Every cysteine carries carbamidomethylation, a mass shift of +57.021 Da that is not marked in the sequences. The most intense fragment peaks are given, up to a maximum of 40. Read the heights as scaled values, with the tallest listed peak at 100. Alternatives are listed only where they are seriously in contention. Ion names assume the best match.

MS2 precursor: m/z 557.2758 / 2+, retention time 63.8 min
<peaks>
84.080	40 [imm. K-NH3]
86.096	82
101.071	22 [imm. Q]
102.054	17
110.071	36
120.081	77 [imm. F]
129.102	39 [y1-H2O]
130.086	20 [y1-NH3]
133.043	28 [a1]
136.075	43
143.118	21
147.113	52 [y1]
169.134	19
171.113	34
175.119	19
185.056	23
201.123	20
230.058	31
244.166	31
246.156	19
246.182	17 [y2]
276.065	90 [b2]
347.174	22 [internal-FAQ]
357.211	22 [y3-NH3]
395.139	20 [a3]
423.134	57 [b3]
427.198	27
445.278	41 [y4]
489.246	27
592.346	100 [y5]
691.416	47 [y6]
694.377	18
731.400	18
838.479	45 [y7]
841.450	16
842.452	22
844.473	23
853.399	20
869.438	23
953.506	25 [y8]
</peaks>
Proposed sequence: CDFVFAQVK (99%)
Elemental formula: C51H76N12O14S | Explained intensity: 56% | Bonds covered: 7 of 8 | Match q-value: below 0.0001 | Protein's organism: Toxoplasma gondii | Order not shown by the fragments: A6-Q7

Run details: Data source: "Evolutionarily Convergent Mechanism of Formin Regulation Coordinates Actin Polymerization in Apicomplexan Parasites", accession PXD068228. Sample origin: Toxoplasma gondii ME49. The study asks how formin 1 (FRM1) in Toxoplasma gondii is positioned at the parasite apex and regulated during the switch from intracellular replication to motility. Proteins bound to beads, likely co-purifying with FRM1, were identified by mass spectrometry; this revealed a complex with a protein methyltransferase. Conditions of this sample: strain: ME49; extract: in-gel tryptic digest. The sample was digested using trypsin. MS instrument: Orbitrap Eclipse.